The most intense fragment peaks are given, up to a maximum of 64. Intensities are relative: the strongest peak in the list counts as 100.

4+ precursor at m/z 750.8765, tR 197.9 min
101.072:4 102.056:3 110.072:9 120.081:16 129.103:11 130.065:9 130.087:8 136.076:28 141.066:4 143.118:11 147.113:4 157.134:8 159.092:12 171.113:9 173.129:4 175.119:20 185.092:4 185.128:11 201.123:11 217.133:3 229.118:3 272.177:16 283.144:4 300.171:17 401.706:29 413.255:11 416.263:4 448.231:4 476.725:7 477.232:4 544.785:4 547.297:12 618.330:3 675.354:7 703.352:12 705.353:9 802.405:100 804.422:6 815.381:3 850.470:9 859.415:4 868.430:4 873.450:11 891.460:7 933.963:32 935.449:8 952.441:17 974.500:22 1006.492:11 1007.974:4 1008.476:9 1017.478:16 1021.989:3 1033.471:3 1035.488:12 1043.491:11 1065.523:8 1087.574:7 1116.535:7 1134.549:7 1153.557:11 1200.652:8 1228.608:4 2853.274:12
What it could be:
* [+43.0058]-GPHLVQSDGTVPFWAHAGNAIPSSDQIR - 90%
Mods: carbamylation on the N-terminus; Chemical formula: C132H198N40O41; Theoretical neutral mass: 2999.4638 Da; Precursor mass error: +4.4 ppm; Backbone bonds with an ion: 13 of 27; Protein match: Protein ERGIC-53 (LMAN1, P49257); Residues the ladder does not order: G1-L4, S7-T10, P12-H16, A17-N19, S24-D25, Q26-I27
Peak identities: 802.405 -> y7 | 933.963 -> y17++ | 401.706 -> y7++ | 974.500 -> y18-H2O++ | 175.119 -> y1 | 120.081 -> Imm-F | 1017.478 -> b10-H2O | 159.092 -> Imm-W | 1035.488 -> b10 | 547.297 -> b5 | 201.123 -> int. TV | 1043.491 -> b20++ | 185.128 -> int. AI | 110.072 -> Imm-H | 705.353 -> y6 | 157.134 -> int. AI-CO | 1116.535 -> b11-H2O | 675.354 -> b6 | 1134.549 -> b11 | 448.231 -> b4 | 416.263 -> y3 | 185.092 -> int. PS | 1228.608 -> y12 | 101.072 -> Imm-Q | 1007.974 -> b19++ | 173.129 -> int. TV-CO | 859.415 -> b8-H2O | 618.330 -> y5

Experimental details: The analysed material came from Homo sapiens. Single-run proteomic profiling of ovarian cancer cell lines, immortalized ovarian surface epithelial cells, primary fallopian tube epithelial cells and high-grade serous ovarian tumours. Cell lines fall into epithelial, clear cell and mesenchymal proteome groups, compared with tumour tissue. Proteins were digested with trypsin. The spectra were recorded with HCD fragmentation.